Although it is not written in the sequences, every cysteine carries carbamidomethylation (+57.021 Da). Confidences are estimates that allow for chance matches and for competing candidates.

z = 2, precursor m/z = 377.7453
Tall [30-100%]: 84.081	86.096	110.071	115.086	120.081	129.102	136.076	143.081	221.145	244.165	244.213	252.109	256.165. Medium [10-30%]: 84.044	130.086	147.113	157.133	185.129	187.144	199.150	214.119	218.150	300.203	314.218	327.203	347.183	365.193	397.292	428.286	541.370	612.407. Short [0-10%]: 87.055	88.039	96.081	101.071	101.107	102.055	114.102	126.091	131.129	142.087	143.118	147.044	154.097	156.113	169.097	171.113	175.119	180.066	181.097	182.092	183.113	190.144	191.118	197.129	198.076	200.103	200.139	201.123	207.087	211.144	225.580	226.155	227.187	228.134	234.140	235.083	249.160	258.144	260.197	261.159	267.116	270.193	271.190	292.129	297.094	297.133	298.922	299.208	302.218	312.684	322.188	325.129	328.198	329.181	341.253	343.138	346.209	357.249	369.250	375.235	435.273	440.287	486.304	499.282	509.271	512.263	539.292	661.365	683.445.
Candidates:
1) AAALAIPK: high, 99%
Mods: none
Precursor error: +1.6 ppm
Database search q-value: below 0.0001
Peak labels:
* 84.08 = Imm-K-NH3
* 86.10 = Imm-L/I
* 101.11 = Imm-K
* 115.09 = a2
* 129.10 = y1-H2O
* 130.09 = y1-NH3
* 143.08 = b2
* 147.11 = y1
* 214.12 = b3
* 226.16 = y2-H2O
* 244.17 = y2
* 256.17 = internal AAL
* 271.19 = y5²⁺
* 299.21 = a4
* 327.20 = b4
* 357.25 = y3
* 369.25 = internal ALAI
* 428.29 = y4
* 541.37 = y5
* 612.41 = y6
* 683.45 = y7

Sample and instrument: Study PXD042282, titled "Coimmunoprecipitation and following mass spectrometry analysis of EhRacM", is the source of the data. organism=Entamoeba histolytica HM-1:IMSS. Experimental condition: strain: HM-1:IMSS; material: trophozoites; genotype: empty vector (pEhEx-HA mock); treatment: DSP crosslinking; medium: BIS medium; extract: anti-HA co-immunoprecipitation eluate. Peptides were generated by digestion with trypsin. The peptides were measured on Orbitrap Fusion Lumos.